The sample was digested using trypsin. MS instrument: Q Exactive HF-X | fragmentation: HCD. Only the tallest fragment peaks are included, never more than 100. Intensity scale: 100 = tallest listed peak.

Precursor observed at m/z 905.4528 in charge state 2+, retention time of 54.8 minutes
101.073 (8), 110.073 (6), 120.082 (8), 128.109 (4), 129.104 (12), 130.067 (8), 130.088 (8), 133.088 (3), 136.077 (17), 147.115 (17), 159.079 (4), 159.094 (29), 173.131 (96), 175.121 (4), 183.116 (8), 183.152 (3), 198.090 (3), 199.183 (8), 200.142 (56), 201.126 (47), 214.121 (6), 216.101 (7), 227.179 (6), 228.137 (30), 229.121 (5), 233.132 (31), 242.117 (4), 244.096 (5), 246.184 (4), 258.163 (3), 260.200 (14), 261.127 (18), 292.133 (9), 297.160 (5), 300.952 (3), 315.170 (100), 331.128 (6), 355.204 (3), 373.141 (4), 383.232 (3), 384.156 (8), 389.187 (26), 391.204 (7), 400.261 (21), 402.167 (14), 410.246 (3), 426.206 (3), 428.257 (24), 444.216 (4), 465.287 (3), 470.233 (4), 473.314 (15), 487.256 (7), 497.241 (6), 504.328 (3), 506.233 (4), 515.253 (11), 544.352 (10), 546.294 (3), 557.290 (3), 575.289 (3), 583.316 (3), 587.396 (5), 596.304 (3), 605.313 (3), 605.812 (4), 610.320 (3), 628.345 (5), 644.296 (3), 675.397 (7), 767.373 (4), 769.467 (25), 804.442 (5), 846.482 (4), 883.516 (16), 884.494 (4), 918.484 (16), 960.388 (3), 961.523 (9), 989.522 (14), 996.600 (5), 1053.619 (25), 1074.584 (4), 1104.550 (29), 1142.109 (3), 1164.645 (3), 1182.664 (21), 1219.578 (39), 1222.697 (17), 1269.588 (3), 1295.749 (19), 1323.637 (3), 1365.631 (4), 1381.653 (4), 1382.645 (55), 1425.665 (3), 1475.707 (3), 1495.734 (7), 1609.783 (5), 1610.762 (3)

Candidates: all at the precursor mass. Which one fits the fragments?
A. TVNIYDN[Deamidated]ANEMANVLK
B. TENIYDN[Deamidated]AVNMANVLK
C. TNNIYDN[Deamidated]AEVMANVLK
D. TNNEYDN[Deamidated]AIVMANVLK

TVNIYDN[Deamidated]ANEMANVLK, labeled A.

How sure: almost certain
Ions assigned: 129.104 y1-H2O; 130.088 y1-NH3; 136.077 Y immonium; 147.115 y1; 173.131 a2; 183.116 b2-H2O; 200.142 int NI-CO; 201.126 b2; 214.121 int VN; 216.101 int NE-CO; 228.137 int NI; 244.096 int NE; 260.200 y2; 297.160 b3-H2O; 315.170 b3; 391.204 int NIY; 400.261 a4; 410.246 b4-H2O; 428.257 b4; 473.314 y4; 506.233 int NIYD; 544.352 y5; 675.397 y6; 804.442 y7; 918.484 y8; 989.522 y9; 1104.550 y10; 1219.578 y11; 1382.645 y12; 1495.734 y13; 1609.783 y14